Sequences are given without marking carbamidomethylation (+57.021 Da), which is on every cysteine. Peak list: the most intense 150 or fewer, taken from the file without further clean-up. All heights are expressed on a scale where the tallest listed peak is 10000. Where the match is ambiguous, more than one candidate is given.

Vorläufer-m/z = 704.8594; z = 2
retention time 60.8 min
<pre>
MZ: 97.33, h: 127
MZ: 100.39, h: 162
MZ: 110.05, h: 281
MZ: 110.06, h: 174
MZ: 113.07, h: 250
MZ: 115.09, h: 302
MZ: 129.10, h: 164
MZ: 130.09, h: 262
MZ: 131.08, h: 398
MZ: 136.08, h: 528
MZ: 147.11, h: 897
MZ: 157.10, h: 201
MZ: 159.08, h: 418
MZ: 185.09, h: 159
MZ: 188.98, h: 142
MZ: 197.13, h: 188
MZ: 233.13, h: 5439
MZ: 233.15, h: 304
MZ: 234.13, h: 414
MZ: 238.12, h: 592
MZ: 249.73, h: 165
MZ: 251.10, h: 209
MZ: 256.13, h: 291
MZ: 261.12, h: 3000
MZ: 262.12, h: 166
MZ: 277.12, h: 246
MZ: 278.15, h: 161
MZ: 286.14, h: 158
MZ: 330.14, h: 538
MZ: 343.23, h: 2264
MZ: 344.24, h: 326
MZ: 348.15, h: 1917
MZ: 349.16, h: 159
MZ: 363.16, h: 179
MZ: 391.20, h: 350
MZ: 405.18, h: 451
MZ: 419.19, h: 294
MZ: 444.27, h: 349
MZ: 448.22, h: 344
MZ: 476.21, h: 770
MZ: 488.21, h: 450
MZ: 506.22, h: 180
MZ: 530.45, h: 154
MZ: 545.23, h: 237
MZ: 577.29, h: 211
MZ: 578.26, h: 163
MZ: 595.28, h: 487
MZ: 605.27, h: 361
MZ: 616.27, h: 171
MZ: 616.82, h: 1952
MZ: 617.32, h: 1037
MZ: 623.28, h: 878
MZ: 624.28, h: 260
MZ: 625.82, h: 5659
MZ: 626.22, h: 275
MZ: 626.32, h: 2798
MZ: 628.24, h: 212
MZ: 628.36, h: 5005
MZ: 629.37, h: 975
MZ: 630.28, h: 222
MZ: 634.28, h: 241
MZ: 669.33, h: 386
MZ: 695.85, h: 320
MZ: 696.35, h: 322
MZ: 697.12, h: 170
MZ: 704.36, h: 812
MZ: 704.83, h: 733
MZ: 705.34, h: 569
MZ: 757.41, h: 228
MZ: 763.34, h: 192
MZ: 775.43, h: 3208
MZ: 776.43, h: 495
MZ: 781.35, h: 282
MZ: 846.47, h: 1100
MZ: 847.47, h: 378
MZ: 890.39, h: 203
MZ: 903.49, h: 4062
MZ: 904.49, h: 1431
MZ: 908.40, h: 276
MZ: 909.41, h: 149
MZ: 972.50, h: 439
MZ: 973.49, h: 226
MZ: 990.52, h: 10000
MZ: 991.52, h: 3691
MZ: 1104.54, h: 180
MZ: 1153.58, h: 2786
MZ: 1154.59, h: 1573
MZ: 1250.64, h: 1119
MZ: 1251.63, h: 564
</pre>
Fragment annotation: 147.11 (y1 +K), 343.23 (y3 +PV), 444.27 (y4 +T), 628.36 (y6 +PS), 775.43 (y7 +F), 846.47 (y8 +A), 903.49 (y9 +G), 990.52 (y10 +S), 1153.58 (y11 +Y), 577.29 (y11++), 1250.64 (y12 +P), 625.82 (y12++), 669.33 (y13++ +S), 159.08 (b2 +AS), 256.13 (b3 +P), 419.19 (b4 +Y), 506.22 (b5 +S), 634.28 (b7 +GA), 781.35 (b8 +F), 129.10 (y1-H2O), 130.09 (y1-NH3), 972.50 (y10-H2O), 973.49 (y10-NH3), 616.82 (y12-H2O++), 238.12 (b3-H2O), 488.21 (b5-H2O), 545.23 (b6-H2O), 616.27 (b7-H2O), 763.34 (b8-H2O), 131.08 (a2), 391.20 (a4), 695.85 (parent-H2O++), 696.35 (parent-NH3++), 157.10 (SP-CO internal), 185.09 (SP internal), 197.13 (PV internal), 233.13 (PY-CO internal), 251.10 (YS internal), 261.12 (PY internal), 286.14 (PST internal), 330.14 (SPY-H2O internal), 348.15 (SPY internal), 363.16 (SGAF internal), 405.18 (PYSG internal), 476.21 (PYSGA internal), 623.28 (PYSGAF internal), 136.08 (Imm-Y), 234.13 (PY-CO internal isotope), 262.12 (PY internal isotope), 344.24 (y3 isotope), 349.16 (SPY internal isotope), 617.32 (y12-H2O++ isotope), 624.28 (PYSGAF internal isotope), 626.32 (y12++ isotope), 629.37 (y6 isotope), 776.43 (y7 isotope), 847.47 (y8 isotope), 904.49 (y9 isotope), 991.52 (y10 isotope), 1154.59 (y11 isotope)
Plausible peptides: {"ASPYSGAFPSTPVK": "very high, 99%"}
Mods: none
Formula: C65H97N15O20
Monoisotopic mass: 1407.7034 Da
Mass error: +0.6 ppm
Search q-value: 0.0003
Source protein: Sucrase-isomaltase, intestinal (Mgam, A0A571BF69)
Residues: 2786-2799
Neutral mass: 1407.704 Da

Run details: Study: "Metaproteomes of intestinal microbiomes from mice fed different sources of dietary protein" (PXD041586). The sample: strain: C57BL/6J; material: feces; treatment: 20% casein protein diet. Enzyme used for proteolysis: trypsin. How were the spectra acquired? On Q Exactive HF, using HCD.